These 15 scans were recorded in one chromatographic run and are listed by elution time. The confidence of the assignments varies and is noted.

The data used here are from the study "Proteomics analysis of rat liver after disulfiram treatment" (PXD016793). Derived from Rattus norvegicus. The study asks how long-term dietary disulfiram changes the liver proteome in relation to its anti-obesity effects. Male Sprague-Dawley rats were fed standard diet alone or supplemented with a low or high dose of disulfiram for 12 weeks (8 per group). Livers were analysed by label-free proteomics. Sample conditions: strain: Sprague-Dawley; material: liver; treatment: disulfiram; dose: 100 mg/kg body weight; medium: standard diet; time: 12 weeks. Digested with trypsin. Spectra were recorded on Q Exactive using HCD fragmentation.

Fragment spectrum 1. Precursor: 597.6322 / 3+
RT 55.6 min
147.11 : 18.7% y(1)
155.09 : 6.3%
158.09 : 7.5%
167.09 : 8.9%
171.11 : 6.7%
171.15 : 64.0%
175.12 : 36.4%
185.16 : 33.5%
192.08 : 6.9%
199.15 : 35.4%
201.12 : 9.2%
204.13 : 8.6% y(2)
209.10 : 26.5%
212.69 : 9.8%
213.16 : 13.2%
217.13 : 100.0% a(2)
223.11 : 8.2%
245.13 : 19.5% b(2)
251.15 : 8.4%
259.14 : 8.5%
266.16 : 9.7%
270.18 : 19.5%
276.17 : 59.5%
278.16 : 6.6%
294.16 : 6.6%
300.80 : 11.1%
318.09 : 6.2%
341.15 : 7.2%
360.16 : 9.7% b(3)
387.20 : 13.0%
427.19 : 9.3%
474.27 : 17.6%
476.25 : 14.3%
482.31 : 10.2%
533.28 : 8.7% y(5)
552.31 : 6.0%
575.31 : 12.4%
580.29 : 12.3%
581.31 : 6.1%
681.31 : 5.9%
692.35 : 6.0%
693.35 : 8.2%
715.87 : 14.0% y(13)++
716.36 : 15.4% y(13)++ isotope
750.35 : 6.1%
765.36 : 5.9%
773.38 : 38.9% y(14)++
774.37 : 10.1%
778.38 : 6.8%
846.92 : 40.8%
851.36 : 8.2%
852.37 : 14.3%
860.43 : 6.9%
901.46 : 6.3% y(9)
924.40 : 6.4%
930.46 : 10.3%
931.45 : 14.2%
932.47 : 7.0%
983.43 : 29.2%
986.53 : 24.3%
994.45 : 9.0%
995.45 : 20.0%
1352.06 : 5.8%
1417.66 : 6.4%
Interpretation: MLDNRKMGDVPEISGK picked at isotope +1
Confidence in the match: speculative

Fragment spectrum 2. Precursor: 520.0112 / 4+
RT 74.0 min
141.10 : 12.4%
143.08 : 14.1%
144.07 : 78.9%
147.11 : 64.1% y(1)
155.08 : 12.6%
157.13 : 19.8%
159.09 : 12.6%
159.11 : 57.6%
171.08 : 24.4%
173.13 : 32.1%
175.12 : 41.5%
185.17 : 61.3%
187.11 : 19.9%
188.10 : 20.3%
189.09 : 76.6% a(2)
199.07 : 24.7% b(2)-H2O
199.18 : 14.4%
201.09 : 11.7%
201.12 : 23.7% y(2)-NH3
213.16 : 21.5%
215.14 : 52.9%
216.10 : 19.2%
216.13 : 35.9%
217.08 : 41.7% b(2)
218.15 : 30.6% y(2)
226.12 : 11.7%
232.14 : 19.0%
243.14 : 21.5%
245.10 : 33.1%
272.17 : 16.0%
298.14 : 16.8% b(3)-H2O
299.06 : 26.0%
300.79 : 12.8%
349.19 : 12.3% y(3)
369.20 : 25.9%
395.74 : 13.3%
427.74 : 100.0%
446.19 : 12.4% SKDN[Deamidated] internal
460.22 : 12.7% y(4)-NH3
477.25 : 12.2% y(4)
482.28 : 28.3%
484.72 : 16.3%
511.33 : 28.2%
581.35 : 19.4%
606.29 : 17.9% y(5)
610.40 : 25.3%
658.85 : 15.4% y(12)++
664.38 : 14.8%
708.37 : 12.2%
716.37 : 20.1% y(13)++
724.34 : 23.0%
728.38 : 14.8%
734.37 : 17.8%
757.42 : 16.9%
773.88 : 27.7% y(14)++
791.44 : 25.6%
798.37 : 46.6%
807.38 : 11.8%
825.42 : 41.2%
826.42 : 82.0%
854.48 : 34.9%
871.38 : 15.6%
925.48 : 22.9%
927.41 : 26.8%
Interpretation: DTVSKDN[Deamidated]GIRPSSLEQMAK
Confidence in the match: good

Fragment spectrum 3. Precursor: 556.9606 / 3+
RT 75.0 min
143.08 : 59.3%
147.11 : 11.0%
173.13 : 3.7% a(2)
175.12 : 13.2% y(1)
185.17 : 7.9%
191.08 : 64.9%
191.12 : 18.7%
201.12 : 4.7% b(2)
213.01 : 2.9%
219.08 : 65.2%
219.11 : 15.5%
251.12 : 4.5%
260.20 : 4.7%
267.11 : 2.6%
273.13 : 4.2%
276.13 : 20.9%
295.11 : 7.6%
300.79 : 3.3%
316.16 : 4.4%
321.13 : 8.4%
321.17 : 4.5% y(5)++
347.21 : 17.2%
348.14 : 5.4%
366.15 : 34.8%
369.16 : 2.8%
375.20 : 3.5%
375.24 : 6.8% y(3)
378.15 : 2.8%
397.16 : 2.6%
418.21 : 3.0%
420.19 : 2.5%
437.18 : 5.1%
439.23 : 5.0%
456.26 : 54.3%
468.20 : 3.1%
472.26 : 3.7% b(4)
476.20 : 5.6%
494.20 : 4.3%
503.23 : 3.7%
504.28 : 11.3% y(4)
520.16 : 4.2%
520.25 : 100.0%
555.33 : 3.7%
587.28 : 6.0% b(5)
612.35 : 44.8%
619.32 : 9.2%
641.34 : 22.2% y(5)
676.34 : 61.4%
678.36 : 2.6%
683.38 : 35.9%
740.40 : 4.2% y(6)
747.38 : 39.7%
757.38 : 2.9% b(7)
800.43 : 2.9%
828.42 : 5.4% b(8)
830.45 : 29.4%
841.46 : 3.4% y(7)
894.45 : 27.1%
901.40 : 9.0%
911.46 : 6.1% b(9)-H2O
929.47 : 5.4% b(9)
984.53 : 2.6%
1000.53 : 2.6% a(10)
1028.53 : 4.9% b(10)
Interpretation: SLRN[Deamidated]DIGATVHELSR
Confidence in the match: good

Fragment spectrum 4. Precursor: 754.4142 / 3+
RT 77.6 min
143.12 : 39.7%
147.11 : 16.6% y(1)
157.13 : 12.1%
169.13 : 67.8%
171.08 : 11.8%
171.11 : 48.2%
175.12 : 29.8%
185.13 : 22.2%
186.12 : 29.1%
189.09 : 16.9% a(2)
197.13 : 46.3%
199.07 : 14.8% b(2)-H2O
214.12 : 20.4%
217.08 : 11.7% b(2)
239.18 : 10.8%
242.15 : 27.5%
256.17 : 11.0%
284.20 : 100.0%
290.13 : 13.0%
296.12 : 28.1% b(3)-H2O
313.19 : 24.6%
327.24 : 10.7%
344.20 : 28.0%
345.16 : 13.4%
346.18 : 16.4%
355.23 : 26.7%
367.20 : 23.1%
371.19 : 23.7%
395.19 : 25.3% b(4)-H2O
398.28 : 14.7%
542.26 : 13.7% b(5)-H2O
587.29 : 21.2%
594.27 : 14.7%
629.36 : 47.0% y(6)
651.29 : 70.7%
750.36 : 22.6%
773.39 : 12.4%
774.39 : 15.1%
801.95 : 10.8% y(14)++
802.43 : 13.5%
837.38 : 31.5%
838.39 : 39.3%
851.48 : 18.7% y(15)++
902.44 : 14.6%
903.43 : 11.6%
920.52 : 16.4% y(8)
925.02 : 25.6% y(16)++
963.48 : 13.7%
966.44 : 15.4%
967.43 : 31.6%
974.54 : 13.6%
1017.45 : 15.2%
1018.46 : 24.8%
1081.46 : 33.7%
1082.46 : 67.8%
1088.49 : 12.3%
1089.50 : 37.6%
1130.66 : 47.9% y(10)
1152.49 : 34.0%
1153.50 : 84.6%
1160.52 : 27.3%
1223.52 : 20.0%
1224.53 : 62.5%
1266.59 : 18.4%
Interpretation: ESPVFVQTDKPIYKPGQTVK
Confidence in the match: good

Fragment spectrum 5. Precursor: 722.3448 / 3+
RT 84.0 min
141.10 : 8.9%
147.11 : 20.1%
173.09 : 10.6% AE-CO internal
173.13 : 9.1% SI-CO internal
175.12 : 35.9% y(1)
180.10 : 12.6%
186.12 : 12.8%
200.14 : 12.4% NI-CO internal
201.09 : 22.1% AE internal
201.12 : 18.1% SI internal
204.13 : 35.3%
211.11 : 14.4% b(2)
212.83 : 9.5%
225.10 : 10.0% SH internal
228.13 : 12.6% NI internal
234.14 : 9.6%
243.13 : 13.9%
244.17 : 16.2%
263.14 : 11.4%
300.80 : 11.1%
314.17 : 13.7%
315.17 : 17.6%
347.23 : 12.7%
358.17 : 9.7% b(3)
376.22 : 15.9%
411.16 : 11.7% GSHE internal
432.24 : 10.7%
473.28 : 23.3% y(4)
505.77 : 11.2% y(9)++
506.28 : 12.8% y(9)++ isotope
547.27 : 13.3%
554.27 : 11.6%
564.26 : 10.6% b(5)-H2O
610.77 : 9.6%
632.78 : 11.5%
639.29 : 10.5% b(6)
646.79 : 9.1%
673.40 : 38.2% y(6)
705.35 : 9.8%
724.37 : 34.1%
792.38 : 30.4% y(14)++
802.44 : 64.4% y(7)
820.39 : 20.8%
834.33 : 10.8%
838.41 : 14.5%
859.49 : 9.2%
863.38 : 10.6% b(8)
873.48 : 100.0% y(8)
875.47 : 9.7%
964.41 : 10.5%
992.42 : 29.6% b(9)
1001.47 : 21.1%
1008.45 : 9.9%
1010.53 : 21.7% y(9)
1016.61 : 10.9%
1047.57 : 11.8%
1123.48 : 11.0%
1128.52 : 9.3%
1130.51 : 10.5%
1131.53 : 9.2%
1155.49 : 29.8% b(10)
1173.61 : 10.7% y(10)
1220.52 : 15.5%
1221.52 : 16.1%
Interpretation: LN[Ammonia-loss]FSHGSHEYHAESIANIR
Confidence in the match: tentative

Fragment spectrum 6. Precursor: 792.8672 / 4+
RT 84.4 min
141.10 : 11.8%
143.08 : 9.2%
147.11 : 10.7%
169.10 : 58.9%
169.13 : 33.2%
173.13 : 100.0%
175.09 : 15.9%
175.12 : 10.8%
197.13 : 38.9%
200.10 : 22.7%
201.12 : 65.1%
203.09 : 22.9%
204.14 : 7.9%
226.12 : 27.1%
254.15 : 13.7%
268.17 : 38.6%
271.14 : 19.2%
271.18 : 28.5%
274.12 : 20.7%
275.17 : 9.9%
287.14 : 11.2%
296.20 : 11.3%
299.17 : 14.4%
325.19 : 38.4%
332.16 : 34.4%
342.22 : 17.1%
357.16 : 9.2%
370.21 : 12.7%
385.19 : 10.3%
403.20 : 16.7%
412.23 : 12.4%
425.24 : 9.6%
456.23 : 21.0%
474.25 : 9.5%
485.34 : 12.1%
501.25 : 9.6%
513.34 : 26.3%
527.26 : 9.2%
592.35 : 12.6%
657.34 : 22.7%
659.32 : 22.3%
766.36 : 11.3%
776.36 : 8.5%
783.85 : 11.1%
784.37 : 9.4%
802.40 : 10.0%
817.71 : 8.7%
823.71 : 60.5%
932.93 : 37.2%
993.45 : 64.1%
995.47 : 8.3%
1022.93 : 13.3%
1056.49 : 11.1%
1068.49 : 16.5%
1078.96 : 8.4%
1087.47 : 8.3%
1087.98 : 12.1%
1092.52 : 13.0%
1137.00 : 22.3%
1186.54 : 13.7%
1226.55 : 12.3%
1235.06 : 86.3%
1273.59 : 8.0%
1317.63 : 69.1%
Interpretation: unassigned

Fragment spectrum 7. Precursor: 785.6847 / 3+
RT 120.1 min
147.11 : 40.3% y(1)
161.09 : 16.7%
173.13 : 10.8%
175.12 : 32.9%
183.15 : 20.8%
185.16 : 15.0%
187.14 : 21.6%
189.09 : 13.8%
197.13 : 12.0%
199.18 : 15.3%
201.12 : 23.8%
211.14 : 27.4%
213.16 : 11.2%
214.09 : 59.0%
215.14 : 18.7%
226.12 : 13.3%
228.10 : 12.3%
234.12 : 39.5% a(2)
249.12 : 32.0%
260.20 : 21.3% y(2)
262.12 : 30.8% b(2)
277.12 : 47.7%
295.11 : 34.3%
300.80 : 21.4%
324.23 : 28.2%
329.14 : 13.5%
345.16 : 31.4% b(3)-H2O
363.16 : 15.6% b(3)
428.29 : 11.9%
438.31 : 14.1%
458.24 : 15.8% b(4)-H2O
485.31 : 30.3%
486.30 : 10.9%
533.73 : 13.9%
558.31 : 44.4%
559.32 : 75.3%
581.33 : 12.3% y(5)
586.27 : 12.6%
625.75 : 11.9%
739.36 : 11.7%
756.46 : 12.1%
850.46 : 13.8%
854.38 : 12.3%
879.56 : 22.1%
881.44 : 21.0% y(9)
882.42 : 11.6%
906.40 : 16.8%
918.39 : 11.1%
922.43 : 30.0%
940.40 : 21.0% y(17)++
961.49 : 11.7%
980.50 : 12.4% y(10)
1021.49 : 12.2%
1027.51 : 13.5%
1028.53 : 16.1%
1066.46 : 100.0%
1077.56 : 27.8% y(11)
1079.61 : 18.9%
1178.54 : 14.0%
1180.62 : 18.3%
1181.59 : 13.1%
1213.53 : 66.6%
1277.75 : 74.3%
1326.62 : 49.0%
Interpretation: NFTIPDHDNWPVGAGDSSFIK with a calcium ion in place of two protons (+37.947 Da); the site is not settled
Confidence in the match: tentative

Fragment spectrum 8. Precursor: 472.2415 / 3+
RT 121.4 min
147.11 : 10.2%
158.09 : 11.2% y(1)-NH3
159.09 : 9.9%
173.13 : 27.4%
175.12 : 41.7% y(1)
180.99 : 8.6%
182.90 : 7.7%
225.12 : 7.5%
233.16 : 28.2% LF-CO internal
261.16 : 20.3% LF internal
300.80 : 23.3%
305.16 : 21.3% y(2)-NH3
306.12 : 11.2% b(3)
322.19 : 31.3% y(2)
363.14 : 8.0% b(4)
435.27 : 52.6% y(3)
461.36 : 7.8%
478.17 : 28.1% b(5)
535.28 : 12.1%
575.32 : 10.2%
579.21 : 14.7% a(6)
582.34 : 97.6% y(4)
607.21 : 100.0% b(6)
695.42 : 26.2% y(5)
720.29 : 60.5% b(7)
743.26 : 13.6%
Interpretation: AD[Dehydrated]HGDEILFIFR
Confidence in the match: fair
Runners-up: ADHGD[Dehydrated]EILFIFR (speculative)
The peaks do not settle the modification site.

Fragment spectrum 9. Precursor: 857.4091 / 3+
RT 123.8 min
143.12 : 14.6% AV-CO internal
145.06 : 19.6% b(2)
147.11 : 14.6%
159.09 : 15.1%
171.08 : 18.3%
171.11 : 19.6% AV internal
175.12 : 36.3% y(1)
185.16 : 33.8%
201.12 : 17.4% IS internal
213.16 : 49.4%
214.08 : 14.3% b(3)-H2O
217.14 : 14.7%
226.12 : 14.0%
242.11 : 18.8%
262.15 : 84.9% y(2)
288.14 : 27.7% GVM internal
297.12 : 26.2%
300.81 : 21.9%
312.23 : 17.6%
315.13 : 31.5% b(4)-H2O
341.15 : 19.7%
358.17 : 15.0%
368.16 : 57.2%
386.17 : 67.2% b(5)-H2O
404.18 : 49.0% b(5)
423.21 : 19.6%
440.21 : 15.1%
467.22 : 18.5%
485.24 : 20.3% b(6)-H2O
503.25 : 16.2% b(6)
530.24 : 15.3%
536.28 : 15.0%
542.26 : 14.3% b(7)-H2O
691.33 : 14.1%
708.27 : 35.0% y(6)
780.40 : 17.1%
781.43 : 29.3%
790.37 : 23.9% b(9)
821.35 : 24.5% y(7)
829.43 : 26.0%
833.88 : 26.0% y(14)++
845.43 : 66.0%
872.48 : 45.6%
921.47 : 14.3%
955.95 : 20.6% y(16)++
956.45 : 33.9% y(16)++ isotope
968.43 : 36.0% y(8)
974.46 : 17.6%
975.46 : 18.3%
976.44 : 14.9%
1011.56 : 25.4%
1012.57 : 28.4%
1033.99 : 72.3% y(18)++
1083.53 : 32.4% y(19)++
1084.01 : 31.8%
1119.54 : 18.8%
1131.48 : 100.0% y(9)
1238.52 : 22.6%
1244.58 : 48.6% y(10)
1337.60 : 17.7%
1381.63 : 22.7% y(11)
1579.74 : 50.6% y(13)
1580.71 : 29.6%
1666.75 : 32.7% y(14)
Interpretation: SGSTAVGVMISPTHIYFINC[Carbamidomethyl]GDSR picked at isotope +1
Confidence in the match: firm

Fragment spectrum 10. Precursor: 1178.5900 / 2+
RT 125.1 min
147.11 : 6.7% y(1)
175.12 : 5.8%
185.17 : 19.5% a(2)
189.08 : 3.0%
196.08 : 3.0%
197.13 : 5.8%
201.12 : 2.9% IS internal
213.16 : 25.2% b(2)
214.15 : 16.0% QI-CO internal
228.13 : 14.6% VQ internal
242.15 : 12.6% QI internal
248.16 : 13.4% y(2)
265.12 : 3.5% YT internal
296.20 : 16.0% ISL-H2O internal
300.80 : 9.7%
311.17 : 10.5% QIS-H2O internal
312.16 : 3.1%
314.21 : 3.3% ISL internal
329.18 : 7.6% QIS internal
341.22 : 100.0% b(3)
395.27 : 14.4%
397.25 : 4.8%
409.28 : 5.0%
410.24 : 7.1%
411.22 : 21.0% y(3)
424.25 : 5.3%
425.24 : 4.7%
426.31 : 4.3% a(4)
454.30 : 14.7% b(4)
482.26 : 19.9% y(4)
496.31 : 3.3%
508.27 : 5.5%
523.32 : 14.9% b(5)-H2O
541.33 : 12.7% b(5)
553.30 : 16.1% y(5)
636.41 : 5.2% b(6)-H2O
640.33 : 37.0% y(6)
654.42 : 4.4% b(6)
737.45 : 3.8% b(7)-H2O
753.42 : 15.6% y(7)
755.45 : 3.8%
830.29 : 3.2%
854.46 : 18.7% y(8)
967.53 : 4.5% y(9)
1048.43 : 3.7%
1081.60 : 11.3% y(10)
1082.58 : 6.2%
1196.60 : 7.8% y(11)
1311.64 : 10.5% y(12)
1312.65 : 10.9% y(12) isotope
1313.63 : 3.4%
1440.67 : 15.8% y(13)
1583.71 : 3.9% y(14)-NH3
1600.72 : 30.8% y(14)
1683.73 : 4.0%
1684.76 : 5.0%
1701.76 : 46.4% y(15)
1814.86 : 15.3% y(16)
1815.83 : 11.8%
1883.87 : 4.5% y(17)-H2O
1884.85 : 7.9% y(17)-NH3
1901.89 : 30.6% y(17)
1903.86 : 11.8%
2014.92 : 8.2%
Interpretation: LVQISLTC[Carbamidomethyl]EDDNLTLSAAYTK picked at isotope +1
Confidence in the match: firm

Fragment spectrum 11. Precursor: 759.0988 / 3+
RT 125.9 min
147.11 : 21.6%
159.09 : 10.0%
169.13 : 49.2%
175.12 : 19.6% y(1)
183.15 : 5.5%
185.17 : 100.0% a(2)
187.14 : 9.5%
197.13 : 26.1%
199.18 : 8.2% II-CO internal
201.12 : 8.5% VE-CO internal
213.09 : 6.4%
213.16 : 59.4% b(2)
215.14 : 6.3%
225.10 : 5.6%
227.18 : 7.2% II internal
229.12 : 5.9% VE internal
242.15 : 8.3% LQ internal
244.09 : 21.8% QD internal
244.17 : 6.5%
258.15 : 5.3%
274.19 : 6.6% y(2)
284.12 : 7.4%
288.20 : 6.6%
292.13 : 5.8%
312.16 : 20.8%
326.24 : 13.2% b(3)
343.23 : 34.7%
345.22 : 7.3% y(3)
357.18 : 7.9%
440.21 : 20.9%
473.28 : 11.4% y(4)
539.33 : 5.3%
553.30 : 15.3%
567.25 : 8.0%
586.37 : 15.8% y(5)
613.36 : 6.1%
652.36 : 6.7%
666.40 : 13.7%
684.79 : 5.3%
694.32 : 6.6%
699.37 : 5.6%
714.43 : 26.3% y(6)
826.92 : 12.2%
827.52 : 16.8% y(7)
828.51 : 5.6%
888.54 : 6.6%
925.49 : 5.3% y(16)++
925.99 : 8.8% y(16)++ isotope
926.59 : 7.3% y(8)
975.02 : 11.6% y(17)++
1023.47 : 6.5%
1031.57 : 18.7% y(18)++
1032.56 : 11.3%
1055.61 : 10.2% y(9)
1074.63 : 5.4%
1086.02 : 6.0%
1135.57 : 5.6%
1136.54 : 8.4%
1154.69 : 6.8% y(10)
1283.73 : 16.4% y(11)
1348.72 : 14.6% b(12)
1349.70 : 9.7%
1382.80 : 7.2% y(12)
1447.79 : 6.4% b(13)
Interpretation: VIIVSQDHVEVEVLQLQAVR picked at isotope +1
Confidence in the match: firm

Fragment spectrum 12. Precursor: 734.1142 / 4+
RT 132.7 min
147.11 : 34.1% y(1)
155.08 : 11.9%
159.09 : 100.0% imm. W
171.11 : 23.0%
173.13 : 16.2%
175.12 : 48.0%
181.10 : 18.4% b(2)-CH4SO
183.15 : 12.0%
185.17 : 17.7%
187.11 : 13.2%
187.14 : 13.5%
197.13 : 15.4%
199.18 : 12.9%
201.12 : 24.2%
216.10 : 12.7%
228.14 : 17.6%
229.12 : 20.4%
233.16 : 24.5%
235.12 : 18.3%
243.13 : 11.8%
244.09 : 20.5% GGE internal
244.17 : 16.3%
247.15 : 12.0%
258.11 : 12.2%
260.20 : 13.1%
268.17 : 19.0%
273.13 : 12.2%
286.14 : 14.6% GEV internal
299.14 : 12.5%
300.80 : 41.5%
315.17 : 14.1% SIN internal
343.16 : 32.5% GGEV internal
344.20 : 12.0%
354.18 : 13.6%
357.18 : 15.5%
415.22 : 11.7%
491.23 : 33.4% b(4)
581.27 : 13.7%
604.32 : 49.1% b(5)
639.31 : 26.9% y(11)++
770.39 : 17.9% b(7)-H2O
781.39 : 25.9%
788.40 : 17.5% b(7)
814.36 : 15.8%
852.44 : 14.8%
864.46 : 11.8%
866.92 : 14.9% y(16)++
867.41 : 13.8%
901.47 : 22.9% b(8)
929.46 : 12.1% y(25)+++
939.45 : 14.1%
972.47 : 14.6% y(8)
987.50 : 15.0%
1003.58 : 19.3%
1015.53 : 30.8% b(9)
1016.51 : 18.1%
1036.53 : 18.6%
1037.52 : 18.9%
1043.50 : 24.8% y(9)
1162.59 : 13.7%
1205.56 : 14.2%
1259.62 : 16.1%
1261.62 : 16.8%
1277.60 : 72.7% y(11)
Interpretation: M[Oxidation]PFVIPSINWGGEVIPHAAAQEHSW[Oxidation]K
Confidence in the match: speculative

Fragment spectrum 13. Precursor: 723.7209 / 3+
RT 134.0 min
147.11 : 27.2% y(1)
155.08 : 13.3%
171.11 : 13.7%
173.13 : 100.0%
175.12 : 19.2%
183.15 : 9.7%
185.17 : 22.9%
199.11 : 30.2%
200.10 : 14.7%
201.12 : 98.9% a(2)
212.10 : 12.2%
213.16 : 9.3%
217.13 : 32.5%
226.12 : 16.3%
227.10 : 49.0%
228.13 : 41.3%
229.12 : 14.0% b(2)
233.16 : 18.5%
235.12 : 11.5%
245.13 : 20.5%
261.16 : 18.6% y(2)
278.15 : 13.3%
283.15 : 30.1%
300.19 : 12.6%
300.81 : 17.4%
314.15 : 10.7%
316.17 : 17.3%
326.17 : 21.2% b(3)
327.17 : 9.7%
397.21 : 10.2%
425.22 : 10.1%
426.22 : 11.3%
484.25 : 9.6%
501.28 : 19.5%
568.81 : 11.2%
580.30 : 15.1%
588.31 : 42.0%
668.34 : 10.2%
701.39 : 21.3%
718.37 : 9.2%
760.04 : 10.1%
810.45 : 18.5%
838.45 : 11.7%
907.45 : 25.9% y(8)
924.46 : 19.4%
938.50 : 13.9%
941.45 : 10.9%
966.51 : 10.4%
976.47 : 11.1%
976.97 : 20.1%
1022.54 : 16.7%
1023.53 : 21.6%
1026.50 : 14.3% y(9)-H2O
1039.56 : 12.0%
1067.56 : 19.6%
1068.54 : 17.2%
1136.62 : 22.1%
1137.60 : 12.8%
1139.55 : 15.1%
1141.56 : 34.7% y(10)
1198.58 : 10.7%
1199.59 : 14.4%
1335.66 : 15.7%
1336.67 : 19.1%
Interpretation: VEPFASVIALPHPFSSEVNK picked at isotope +1
Confidence in the match: tentative

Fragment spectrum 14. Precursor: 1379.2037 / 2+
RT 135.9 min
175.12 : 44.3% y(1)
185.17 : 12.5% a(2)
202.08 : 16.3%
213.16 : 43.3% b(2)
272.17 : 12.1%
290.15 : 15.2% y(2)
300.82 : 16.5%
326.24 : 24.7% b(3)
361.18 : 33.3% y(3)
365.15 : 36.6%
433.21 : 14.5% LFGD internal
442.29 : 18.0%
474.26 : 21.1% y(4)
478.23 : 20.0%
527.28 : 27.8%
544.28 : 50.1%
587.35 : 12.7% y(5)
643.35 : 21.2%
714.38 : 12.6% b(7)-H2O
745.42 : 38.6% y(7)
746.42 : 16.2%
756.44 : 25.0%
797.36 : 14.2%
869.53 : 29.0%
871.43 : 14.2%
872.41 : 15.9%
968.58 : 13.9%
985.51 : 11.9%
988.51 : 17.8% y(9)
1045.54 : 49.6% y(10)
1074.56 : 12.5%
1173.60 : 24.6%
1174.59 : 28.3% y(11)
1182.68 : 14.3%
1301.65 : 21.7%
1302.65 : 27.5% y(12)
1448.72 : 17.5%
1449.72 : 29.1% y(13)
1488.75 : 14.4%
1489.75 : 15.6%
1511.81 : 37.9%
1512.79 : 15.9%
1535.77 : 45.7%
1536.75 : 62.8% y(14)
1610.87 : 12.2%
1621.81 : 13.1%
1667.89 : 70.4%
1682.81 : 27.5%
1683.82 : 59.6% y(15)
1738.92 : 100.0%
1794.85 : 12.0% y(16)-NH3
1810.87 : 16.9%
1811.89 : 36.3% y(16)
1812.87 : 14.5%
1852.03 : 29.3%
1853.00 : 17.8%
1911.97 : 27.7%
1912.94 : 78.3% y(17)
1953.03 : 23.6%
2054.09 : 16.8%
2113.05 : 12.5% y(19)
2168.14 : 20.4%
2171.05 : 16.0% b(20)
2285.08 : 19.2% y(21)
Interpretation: VLLFGDSITQFSFQQ[Deamidated]GGWGTLLADR
Confidence in the match: tentative
Runners-up: VLLFGDSITQFSFQ[Deamidated]QGGWGTLLADR (tentative)
The peaks do not settle the modification site.

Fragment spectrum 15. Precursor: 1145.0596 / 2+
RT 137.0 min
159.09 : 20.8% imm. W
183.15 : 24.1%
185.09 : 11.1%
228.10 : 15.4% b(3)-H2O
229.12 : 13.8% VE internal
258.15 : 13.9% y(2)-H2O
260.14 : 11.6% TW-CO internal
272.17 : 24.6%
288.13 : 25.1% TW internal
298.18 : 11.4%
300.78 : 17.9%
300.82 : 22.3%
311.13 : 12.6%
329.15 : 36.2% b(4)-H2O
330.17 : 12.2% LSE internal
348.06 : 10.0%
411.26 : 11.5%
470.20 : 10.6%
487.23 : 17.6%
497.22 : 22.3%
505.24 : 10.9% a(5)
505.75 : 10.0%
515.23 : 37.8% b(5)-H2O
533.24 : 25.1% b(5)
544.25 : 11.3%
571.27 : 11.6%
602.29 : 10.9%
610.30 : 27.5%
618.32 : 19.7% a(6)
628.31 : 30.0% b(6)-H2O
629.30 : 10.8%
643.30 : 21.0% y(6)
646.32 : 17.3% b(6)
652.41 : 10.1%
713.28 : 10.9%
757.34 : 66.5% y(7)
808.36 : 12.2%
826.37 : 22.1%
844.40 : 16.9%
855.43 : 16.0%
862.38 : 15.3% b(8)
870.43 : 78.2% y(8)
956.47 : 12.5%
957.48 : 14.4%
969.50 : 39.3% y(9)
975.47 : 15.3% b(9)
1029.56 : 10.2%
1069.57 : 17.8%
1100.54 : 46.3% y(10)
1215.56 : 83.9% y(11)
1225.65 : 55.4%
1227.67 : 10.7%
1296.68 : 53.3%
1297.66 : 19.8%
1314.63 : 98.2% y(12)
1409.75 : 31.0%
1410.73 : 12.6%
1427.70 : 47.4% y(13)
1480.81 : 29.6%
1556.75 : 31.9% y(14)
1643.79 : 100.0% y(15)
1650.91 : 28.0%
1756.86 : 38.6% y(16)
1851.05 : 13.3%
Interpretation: SGTTWLSEIVDMVLND[Dehydrated]GNVEK
Confidence in the match: tentative
Runners-up: SGTTWLSEIVDMVLNDGNVE[Dehydrated]K (speculative)
The peaks do not settle the modification site.